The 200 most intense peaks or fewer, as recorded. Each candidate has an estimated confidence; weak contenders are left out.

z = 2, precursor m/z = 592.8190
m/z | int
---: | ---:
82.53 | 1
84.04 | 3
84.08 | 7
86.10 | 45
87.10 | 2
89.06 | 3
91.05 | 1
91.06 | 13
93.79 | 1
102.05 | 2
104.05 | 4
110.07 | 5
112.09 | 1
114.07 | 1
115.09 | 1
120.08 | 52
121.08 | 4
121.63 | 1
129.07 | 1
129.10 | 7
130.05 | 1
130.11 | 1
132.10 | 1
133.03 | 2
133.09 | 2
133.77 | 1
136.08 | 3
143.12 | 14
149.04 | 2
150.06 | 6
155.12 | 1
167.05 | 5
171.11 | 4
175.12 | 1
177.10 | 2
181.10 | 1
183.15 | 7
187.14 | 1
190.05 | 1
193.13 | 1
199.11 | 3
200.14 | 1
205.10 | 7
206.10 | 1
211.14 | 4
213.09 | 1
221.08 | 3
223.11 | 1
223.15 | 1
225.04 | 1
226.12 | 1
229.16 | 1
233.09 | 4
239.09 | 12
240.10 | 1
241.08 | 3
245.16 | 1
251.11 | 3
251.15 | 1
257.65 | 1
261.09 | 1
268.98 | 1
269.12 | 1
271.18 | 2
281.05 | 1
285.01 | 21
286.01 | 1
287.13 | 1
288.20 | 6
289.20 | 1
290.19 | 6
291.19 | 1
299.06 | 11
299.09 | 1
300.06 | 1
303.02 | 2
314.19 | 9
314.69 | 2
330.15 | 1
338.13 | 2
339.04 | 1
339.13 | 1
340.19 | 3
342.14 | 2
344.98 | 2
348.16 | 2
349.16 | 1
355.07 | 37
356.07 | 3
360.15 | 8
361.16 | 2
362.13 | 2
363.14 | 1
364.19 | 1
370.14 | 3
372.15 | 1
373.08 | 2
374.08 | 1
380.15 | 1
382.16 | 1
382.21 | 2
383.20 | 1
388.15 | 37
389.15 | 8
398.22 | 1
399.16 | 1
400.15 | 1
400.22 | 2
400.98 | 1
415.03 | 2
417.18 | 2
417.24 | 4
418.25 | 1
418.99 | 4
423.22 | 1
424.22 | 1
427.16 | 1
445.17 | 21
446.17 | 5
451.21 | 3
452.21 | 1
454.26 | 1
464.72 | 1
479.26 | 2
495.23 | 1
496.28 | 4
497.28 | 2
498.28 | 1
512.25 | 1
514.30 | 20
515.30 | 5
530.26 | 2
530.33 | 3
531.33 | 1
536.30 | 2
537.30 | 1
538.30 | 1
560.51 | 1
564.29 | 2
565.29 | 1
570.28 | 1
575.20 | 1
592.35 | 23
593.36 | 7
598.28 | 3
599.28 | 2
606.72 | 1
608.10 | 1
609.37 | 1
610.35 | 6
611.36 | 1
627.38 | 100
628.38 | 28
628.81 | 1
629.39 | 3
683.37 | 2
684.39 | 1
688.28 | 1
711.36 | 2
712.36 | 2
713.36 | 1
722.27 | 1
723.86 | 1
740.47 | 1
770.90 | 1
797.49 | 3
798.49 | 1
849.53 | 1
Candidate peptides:
- [-17.0265]-QEFGIPIERL (99%)
PTMs: cyclisation to pyroglutamate on the N-terminus | Molecular formula: C55H85N13O16 | Precursor mass error: -0.2 ppm | Bonds covered: 8 of 9 | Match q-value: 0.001 | Measured neutral mass: 1183.623 Da
Peak annotations:
84.04,a1
86.10,Imm-L/I
87.10,Imm-L/I 13C
102.05,Imm-E
112.09,Imm-R-NH3
120.08,Imm-F
121.08,Imm-F 13C
132.10,y1
143.12,internal GI-CO
171.11,internal GI
177.10,internal FG-CO
183.15,internal IP-CO
205.10,internal FG
206.10,internal FG 13C
211.14,internal IP
213.09,a2
241.08,b2
271.18,y2-NH3
288.20,y2
289.20,y2 13C
314.19,y5++
314.69,y5++ 13C
340.19,internal PIE
360.15,a3
361.16,a3 13C
370.14,b3-H2O
388.15,b3
389.15,b3 13C
400.22,y3-NH3
417.18,a4
417.24,y3
418.25,y3 13C
427.16,b4-H2O
445.17,b4
446.17,b4 13C
496.28,internal PIER
530.33,y4
531.33,y4 13C
609.37,y5-H2O
610.35,y5-NH3
611.36,y5-NH3 13C
627.38,y5
628.38,y5 13C
629.39,y5 13C2
740.47,y6
797.49,y7
798.49,y7 13C

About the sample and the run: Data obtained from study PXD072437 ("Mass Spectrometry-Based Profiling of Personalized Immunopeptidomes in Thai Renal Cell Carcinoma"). Source organism: Homo sapiens. Peptides analyzed as is, no protease digest. Instrument for these spectra: Q Exactive HF.